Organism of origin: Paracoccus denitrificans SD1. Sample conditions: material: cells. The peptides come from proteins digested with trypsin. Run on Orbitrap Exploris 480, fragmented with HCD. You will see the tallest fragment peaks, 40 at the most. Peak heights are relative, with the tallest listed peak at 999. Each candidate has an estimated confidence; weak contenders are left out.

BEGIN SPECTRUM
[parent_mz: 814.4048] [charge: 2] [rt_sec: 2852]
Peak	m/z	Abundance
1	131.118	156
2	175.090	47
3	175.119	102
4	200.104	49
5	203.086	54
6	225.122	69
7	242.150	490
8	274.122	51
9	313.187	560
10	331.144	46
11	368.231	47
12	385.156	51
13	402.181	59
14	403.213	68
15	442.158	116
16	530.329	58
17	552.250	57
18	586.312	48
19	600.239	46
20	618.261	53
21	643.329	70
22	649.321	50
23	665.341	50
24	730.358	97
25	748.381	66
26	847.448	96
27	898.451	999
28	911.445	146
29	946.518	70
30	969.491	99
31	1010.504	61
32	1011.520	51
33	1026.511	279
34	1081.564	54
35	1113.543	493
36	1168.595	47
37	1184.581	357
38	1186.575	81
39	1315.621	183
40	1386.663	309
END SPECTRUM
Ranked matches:
* LQAMASGAPASGPWGAR, 99%
Monoisotopic mass: 1626.7937 Da; Mass error: +0.9 ppm; Backbone bonds with an ion: 11 of 16; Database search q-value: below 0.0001; Taxon: Paracoccus denitrificans; Neutral mass: 1626.795 Da; Order taken from the database: L1-Q2, P9-A10, P13-A16
Peak annotations: 175.119 is y1, 586.312 is y5, 643.329 is y6, 969.491 is y10, 1026.511 is y11, 1113.543 is y12, 1184.581 is y13, 1315.621 is y14, 1386.663 is y15, 242.150 is b2, 313.187 is b3, 730.358 is b8, 898.451 is b10, 225.122 is b2-NH3, 175.090 is int(AM-CO), 200.104 is int(QA), 203.086 is int(AM), 274.122 is int(AMA), 331.144 is int(QAM), 402.181 is int(QAMA)